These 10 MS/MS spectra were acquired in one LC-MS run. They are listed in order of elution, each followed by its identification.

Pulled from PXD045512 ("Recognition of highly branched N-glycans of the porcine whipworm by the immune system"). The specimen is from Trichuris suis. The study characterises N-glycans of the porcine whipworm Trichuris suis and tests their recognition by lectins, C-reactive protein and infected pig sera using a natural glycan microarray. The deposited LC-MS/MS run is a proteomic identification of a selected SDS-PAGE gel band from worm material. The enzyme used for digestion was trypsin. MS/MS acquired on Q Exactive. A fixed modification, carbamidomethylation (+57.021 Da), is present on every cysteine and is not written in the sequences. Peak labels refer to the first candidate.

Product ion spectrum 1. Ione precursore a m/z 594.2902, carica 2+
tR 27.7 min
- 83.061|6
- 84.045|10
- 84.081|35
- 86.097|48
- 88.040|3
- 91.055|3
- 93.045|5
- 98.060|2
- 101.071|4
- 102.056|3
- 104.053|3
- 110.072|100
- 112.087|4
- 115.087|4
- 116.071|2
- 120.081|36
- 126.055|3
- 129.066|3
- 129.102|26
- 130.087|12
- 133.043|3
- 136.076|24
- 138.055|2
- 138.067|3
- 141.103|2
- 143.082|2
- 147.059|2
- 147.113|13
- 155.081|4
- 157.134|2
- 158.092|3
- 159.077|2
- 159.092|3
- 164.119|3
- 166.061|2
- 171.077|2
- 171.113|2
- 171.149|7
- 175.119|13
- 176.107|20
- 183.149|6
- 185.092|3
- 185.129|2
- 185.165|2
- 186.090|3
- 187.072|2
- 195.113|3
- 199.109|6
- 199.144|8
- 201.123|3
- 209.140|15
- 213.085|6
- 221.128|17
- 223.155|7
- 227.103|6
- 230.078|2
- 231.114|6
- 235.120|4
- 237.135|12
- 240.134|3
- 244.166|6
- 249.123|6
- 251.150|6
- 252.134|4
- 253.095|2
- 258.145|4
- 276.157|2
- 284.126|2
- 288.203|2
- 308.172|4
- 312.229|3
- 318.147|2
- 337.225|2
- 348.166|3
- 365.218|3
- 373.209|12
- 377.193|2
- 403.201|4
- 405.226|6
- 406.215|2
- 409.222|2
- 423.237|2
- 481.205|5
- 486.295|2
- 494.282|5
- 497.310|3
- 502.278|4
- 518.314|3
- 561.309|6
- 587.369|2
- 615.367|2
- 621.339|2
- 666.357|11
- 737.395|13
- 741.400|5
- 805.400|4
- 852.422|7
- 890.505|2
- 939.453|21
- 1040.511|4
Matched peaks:
y1 +R	175.119
y3 +FT	423.237
y6 +ATA	666.357
y7 +A	737.395
y8 +D	852.422
y9 +S	939.453
y10 +T	1040.511
b2 +FT	249.123
y1-NH3	158.092
y3-H2O	405.226
b2-H2O	231.114
b3-H2O	318.147
a2	221.128
imm. D	88.040
imm. R-NH3	112.087
imm. F	120.081
Top candidate: FTSDAATAFTR
Probability correct: 99%
Mods: none
Precursor neutral mass: 1186.566 Da

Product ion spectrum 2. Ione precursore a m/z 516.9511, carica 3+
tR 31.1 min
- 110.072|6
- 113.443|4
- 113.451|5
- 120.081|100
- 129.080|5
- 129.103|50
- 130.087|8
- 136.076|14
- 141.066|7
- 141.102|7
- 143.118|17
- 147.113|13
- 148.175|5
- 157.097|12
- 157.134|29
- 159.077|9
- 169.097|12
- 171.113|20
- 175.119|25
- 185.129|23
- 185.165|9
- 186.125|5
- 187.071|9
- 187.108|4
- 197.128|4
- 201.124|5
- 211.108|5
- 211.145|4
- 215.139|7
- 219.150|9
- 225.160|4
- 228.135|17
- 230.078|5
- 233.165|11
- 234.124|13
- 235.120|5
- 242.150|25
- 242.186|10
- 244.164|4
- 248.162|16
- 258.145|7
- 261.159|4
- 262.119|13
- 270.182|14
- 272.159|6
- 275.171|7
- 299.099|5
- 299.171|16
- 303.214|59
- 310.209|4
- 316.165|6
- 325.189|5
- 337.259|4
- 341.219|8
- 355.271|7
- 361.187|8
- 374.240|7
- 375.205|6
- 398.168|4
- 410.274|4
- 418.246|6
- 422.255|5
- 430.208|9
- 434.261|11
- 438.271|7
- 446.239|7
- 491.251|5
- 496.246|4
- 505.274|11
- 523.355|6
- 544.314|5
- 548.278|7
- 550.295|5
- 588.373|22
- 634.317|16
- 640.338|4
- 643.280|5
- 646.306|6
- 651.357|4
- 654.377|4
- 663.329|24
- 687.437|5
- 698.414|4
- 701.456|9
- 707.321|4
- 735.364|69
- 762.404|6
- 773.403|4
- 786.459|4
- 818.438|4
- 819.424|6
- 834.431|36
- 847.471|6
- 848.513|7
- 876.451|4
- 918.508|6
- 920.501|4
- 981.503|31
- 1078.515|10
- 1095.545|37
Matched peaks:
y1 +R	175.119
y2 +K	303.214
y3 +D	418.246
y4 +S	505.274
y5 +E	634.317
y6 +T	735.364
y7 +V	834.431
y8 +F	981.503
y8++	491.251
y9 +N	1095.545
y9++	548.278
y11++ +AI	640.338
b2 +VG	157.097
b3 +I	270.182
b4 +A	341.219
y9-NH3	1078.515
a2	129.103
a3	242.186
int. GI-CO	143.118
int. IA-CO	157.134
int. GI	171.113
int. IA	185.129
int. VT	201.124
int. IN	228.135
int. NF-CO	234.124
int. GIA	242.150
int. NF	262.119
int. AIN	299.171
int. NFV	361.187
int. INF	375.205
int. AINF	446.239
imm. F	120.081
Top candidate: VGIAINFVTESDKR
Probability correct: 99%
Mods: none
Precursor neutral mass: 1547.831 Da
Probable second peptide in the scan: LKIPAFNVNDSVTK [z=3] - y1 147.113, y2 248.162, b3 355.271, y4 434.261, y6 663.329, y7 762.404

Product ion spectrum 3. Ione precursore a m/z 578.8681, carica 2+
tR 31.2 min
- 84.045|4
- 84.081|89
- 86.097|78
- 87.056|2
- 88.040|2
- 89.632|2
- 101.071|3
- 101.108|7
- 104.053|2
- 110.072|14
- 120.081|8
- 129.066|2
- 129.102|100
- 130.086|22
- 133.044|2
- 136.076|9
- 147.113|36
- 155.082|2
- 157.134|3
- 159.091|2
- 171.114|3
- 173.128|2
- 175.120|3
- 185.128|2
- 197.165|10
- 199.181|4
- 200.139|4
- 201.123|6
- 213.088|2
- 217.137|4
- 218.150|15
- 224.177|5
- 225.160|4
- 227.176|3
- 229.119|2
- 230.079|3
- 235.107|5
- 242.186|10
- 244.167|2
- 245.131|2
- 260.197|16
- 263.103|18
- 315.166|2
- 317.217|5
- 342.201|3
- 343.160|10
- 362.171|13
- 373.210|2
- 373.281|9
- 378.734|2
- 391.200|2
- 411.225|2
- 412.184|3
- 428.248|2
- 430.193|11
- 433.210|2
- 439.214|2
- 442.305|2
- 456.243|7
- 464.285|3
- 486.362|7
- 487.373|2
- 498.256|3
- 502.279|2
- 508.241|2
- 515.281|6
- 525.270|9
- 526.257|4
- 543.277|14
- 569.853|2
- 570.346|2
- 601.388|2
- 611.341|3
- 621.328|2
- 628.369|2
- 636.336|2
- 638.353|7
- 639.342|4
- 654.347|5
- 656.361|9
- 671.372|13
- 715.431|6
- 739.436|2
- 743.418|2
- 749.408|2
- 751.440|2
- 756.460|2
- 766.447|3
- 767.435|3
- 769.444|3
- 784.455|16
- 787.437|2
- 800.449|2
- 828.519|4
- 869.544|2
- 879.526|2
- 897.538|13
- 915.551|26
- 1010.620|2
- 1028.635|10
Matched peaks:
y1 +K	147.113
y2 +I	260.197
y3 +I	373.281
y4 +I	486.362
y5 +D	601.388
y6 +N	715.431
y7 +L	828.519
y8 +S	915.551
y9 +L	1028.635
b2 +KL	242.186
b4 +SL	442.305
b6 +ND	671.372
b7 +I	784.455
b8 +I	897.538
b9 +I	1010.620
y1-H2O	129.102
y1-NH3	130.086
b2-H2O	224.177
b2-NH3	225.160
b6-NH3	654.347
b7-H2O	766.447
b7-NH3	767.435
b8-H2O	879.526
a1	101.108
a7	756.460
a8	869.544
int. SLN	315.166
int. DII	342.201
int. LND	343.160
int. LSLN	428.248
int. SLND	430.193
int. LNDI	456.243
imm. K-NH3	84.081
imm. L/I	86.097
imm. N	87.056
imm. D	88.040
Top candidate: KLSLNDIIIK
Probability correct: 99%
Mods: none
Precursor neutral mass: 1155.722 Da

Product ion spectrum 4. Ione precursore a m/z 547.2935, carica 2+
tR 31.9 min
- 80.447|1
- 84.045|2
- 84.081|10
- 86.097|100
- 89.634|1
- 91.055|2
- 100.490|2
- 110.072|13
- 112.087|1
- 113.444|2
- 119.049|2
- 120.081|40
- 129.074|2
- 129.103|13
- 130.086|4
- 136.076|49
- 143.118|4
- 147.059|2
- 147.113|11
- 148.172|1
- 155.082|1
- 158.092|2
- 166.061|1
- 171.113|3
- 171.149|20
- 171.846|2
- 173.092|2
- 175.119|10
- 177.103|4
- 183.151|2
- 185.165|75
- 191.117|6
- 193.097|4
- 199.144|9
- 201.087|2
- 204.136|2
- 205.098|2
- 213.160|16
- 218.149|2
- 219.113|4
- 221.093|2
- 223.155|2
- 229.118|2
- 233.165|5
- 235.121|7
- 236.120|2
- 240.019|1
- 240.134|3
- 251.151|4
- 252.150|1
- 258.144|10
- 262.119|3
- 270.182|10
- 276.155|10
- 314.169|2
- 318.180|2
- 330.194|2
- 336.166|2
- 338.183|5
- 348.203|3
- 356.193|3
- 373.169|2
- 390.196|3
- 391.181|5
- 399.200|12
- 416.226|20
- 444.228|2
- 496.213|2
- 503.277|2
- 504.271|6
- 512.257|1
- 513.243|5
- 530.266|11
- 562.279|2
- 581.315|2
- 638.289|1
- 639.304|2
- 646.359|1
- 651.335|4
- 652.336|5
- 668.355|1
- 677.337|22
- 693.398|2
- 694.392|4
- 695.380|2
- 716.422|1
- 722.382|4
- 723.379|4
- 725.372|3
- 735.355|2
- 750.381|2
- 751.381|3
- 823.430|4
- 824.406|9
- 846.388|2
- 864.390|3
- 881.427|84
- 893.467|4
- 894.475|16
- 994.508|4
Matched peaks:
y1 +R	175.119
y4 +PGS	416.226
y5 +N	530.266
y6 +F	677.337
y7 +F	824.406
y8 +G	881.427
y9 +I	994.508
b2 +VI	213.160
b3 +G	270.182
y1-NH3	158.092
y4-NH3	399.200
y5-H2O	512.257
y5-NH3	513.243
a2	185.165
int. IG-CO	143.118
int. PG	155.082
int. IG	171.113
int. GF-CO	177.103
int. GF	205.098
int. FN	262.119
int. IGF	318.180
imm. L/I	86.097
imm. R-NH3	112.087
imm. F	120.081
Top candidate: VIGFFNPGSR
Probability correct: 99%
Mods: none
Precursor neutral mass: 1092.572 Da

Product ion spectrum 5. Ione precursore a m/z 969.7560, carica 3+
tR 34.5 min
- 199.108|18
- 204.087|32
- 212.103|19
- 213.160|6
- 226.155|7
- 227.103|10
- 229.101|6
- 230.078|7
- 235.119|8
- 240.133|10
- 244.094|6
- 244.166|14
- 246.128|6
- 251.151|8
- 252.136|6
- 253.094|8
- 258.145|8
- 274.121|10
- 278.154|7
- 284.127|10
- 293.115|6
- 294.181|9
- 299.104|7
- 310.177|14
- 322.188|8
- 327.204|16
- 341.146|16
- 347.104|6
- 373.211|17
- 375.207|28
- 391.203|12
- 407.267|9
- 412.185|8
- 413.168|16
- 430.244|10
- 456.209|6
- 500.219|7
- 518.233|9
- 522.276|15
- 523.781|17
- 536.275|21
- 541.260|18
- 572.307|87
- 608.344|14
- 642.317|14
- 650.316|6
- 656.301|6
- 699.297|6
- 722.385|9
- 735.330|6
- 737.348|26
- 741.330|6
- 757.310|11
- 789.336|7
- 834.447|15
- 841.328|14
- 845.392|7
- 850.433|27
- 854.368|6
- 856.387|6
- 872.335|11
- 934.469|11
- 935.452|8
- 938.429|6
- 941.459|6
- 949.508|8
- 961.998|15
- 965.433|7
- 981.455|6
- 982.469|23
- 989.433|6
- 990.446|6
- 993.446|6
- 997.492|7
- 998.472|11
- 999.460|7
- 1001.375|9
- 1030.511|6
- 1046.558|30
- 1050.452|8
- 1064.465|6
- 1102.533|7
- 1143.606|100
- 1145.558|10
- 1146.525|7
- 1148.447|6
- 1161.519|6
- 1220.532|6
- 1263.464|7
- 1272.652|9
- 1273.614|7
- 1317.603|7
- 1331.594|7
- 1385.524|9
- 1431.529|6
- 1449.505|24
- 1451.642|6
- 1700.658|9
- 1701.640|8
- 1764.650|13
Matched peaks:
y2 +YK	310.177
y4 +PE	536.275
y5 +N	650.316
y6 +S	737.348
y7 +I	850.433
y8 +V	949.508
y9 +P	1046.558
y9++	523.781
y10 +P	1143.606
y10++	572.307
y11 +E	1272.652
b2 +KP	226.155
b4 +DD	456.209
b6 +WD	757.310
b7 +D	872.335
b8 +E	1001.375
b10 +M(ox)D	1263.464
b12 +GE	1449.505
b14 +WE	1764.650
b12-CH4SO	1385.524
int. PPV	294.181
int. NPE	341.146
int. PPVI	407.267
int. PPVISN	608.344
Top candidate: KPDDWDDEM(ox)DGEWEPPVISNPEYK
Probability correct: 90%
Mods: oxidation on M9
Precursor neutral mass: 2906.246 Da

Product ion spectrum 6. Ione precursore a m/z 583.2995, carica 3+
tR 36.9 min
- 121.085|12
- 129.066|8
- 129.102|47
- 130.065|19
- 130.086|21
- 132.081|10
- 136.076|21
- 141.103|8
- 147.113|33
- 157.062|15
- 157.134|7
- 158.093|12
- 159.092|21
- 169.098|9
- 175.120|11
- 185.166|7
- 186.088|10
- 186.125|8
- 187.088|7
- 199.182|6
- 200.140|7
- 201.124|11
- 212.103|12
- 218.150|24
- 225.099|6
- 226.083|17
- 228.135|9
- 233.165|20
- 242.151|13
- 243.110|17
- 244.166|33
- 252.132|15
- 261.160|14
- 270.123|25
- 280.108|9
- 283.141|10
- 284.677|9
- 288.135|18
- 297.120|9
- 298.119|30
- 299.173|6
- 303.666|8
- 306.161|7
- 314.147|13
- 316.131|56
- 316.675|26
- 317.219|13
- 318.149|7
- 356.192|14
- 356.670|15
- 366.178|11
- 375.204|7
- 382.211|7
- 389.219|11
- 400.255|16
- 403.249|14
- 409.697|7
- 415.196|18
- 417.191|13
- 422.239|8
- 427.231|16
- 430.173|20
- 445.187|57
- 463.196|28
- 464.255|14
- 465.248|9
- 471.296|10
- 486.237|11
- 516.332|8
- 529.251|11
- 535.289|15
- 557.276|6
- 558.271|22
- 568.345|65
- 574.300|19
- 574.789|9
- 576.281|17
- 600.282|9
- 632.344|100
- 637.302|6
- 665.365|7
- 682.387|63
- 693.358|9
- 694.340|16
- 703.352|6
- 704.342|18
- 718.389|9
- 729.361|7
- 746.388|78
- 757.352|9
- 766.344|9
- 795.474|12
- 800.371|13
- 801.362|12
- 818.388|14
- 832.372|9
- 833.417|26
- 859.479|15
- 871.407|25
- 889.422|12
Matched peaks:
y1 +K	147.113
y2 +A	218.150
y3 +V	317.219
y4 +M(ox)	464.255
y5 +A	535.289
y6 +P	632.344
y6++	316.675
y7 +N	746.388
y8 +I	859.479
b2 +EW	316.131
b3 +F	463.196
b4 +L	576.281
b5 +Q	704.342
b6 +N	818.388
b7 +A	889.422
y1-H2O	129.102
y1-NH3	130.086
y2-H2O	200.140
y2-NH3	201.124
y4-CH4SO	400.255
y5-CH4SO	471.296
y6-CH4SO	568.345
y6-CH4SO++	284.677
y7-CH4SO	682.387
y7-NH3	729.361
y8-CH4SO	795.474
b2-H2O	298.119
b3-H2O	445.187
b4-H2O	558.271
b6-H2O	800.371
b6-NH3	801.362
b7-H2O	871.407
a2	288.135
int. PA-CO	141.103
int. NA-CO	158.093
int. PA	169.098
int. NA	186.088
int. NP	212.103
int. IN	228.135
int. FL-CO	233.165
int. LQ	242.151
int. QN	243.110
int. FL	261.160
int. NPA	283.141
int. NAI	299.173
int. QNA	314.147
int. AM(ox)V	318.149
int. LQN	356.192
int. FLQ	389.219
int. LQNA	427.231
int. NPAM(ox)	430.173
int. PAM(ox)VA	486.237
imm. W	159.092
Top candidate: EWFLQNAINPAM(ox)VAK
Probability correct: 99%
Mods: oxidation on M12
Precursor neutral mass: 1746.877 Da

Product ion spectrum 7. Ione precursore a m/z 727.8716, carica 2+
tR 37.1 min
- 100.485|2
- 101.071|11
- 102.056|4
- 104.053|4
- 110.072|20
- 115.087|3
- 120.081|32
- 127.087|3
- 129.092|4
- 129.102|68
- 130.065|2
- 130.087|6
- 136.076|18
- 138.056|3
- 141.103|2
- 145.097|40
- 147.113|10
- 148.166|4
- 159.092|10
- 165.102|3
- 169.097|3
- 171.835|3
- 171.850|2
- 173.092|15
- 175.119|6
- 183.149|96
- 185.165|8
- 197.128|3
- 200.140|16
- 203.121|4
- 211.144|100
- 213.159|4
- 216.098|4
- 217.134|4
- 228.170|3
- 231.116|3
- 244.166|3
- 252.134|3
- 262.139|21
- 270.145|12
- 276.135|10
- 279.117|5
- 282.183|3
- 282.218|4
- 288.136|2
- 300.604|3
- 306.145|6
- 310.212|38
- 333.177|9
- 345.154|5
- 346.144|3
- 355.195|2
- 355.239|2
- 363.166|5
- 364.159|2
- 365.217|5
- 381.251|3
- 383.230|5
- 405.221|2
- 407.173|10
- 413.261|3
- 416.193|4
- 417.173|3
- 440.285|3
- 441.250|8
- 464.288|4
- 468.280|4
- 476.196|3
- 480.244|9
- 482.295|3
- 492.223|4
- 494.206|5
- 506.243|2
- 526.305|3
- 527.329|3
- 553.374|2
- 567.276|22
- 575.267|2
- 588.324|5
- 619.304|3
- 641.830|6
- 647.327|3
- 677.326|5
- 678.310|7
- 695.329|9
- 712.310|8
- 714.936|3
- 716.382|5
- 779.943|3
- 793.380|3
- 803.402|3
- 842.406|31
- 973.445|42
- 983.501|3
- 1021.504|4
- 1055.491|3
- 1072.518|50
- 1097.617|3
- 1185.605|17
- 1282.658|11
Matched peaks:
y2 +KD	262.139
y3 +A	333.177
y4 +F	480.244
y5 +S	567.276
y6 +Q	695.329
y7 +F	842.406
y8 +M	973.445
y9 +V	1072.518
y10 +L	1185.605
y11 +P	1282.658
y11++	641.830
b2 +TA	173.092
b3 +P	270.145
b4 +L	383.230
b5 +V	482.295
y6-H2O	677.326
y6-NH3	678.310
y9-NH3	1055.491
b3-H2O	252.134
b4-H2O	365.217
b5-H2O	464.288
a2	145.097
int. APL	282.183
int. SFA-H2O	288.136
int. SFA	306.145
int. PLV	310.212
int. FQS-H2O	345.154
int. FQS	363.166
int. APLV	381.251
int. MFQ	407.173
int. PLVM	441.250
int. MFQS	494.206
int. VMFQ	506.243
int. PLVMF	588.324
int. PLVMFQ	716.382
imm. Q	101.071
imm. M	104.053
imm. F	120.081
Top candidate: TAPLVMFQSFAKD
Probability correct: 99%
Mods: none
Precursor neutral mass: 1453.729 Da

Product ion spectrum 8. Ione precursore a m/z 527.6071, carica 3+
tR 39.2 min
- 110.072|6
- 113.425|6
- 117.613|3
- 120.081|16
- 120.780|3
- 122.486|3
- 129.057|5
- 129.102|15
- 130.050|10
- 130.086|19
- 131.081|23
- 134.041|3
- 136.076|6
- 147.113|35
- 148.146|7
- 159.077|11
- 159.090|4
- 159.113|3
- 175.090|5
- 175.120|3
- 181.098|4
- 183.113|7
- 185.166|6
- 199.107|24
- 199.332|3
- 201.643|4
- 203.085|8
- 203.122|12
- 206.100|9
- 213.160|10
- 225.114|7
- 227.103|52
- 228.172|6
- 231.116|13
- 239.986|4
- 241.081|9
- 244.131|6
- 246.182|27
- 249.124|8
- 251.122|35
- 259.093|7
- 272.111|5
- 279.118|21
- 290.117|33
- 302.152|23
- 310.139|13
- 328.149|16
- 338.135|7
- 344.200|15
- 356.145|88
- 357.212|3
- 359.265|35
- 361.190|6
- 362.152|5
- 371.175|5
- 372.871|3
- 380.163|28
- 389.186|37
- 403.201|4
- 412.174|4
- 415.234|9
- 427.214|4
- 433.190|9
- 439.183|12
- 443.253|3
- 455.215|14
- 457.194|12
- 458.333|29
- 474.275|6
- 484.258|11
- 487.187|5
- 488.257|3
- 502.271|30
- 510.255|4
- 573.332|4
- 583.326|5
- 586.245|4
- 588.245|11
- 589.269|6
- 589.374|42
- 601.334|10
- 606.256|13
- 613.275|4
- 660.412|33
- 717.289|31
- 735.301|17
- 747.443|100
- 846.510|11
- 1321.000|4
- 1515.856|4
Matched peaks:
y1 +K	147.113
y2 +V	246.182
y3 +L	359.265
y4 +V	458.333
y5 +M	589.374
y6 +A	660.412
y7 +S	747.443
y8 +V	846.510
y11++ +PEE	601.334
b2 +MF	279.118
b3 +T	380.163
b5 +PE	606.256
b6 +E	735.301
y1-H2O	129.102
y1-NH3	130.086
y2-H2O	228.172
b3-H2O	362.152
b5-H2O	588.245
b6-H2O	717.289
a2	251.122
int. SA-CO	131.081
int. SA	159.077
int. AM-CO	175.090
int. TP-H2O	181.098
int. VL-CO	185.166
int. TP	199.107
int. AM	203.085
int. MV-CO	203.122
int. VL	213.160
int. PE	227.103
int. MV	231.116
int. EE-H2O	241.081
int. FT	249.124
int. EE	259.093
int. SAM	290.117
int. AMV	302.152
int. TPE-H2O	310.139
int. TPE	328.149
int. PEE-H2O	338.135
int. MVL	344.200
int. PEE	356.145
int. VSAM	389.186
int. AMVL	415.234
int. PEEV	455.215
int. TPEE	457.194
imm. F	120.081
Top candidate: MFTPEEVSAMVLVK
Probability correct: 99%
Mods: none
Precursor neutral mass: 1579.799 Da

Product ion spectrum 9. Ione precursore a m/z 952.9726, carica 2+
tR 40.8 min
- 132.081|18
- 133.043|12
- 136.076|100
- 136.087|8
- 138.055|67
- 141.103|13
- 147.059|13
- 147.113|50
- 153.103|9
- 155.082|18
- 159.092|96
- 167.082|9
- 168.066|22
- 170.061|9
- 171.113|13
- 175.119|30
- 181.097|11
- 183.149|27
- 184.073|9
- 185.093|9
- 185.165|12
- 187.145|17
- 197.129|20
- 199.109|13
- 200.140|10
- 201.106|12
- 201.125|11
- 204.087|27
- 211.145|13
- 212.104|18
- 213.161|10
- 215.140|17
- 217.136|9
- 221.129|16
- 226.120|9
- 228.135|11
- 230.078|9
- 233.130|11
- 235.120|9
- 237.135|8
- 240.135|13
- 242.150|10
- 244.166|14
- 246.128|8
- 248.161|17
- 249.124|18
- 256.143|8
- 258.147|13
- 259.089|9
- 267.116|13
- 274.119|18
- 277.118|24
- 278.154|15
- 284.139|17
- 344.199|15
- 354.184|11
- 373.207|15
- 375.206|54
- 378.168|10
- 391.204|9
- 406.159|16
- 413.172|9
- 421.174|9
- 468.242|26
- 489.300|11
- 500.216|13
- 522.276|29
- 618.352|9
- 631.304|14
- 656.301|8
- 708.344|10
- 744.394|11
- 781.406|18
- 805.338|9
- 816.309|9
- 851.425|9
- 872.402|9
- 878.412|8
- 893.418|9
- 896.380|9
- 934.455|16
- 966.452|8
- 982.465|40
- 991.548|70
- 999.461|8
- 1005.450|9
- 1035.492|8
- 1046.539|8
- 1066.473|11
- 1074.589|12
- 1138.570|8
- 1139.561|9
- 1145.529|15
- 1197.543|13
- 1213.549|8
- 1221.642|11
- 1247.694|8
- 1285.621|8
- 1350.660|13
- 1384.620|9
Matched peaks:
y1 +K	147.113
y2 +T	248.161
y4 +QL	489.300
y5 +E	618.352
y6 +Y	781.406
y8 +PI	991.548
y9 +M(ox)	1138.570
b2 +IT	215.140
y9-CH4SO	1074.589
b2-H2O	197.129
b3-H2O	344.199
b7-H2O	896.380
a2	187.145
int. TFE	378.168
int. FEE	406.159
int. YEQ	421.174
int. PIYEQL	744.394
imm. Y	136.076
Top candidate: ITFEEFM(ox)PIYEQLTK
Probability correct: 99%
Mods: oxidation on M7
Precursor neutral mass: 1903.931 Da

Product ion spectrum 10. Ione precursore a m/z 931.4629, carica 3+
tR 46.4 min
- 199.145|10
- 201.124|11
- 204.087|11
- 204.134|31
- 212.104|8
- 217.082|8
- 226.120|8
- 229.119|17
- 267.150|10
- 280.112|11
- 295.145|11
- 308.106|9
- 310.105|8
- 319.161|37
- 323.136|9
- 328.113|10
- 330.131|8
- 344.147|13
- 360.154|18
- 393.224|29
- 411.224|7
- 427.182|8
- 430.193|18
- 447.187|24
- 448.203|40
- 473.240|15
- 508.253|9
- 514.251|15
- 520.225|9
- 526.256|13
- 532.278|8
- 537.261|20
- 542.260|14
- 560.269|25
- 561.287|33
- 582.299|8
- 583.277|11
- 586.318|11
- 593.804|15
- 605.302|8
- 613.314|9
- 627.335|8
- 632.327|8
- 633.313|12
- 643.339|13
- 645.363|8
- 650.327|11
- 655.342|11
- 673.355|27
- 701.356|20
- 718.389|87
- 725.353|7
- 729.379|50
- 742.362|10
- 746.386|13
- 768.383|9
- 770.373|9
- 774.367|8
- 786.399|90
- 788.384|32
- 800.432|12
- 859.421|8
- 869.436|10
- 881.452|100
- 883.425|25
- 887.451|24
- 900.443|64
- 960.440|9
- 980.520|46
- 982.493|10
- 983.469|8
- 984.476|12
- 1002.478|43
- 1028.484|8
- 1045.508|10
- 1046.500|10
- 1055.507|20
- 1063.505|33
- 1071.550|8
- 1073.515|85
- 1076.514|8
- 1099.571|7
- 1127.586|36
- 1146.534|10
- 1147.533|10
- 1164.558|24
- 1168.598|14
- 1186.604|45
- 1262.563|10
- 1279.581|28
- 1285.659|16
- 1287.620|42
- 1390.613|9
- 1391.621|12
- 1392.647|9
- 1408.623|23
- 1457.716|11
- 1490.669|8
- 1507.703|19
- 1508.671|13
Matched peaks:
y2 +GK	204.134
y3 +D	319.161
y4 +E	448.203
y5 +L	561.287
y6 +A	632.327
y7 +P	729.379
y8 +G	786.399
y9 +N	900.443
y10 +Y	1063.505
y11 +T	1164.558
y12 +D	1279.581
y13 +E	1408.623
y14 +V	1507.703
b4	447.187
b5 +L	560.269
b6 +I	673.355
b7 +D	788.384
b8 +V	887.451
b9 +D	1002.478
b10 +A	1073.515
b11 +L	1186.604
b12 +V	1285.659
y4-H2O	430.193
y8-H2O	768.383
y11-H2O	1146.534
y11-NH3	1147.533
y12-NH3	1262.563
y13-H2O	1390.613
y14-NH3	1490.669
b5-H2O	542.260
b6-H2O	655.342
b7-H2O	770.373
b8-H2O	869.436
b9-H2O	984.476
b10-H2O	1055.507
b11-H2O	1168.598
a5	532.278
a6	645.363
int. VV	199.145
int. DL-CO	201.124
int. DT	217.082
int. GPA	226.120
int. DL	229.119
int. DVD	330.131
int. VED	344.147
int. PFD	360.154
int. PALE	411.224
int. PFDL	473.240
int. PALEDG	583.277
y13-H2O 13C	1391.621
Top candidate: SPFDLIDVDALVVEDTYNGPALEDGK
Probability correct: 90%
Mods: none
Precursor neutral mass: 2791.367 Da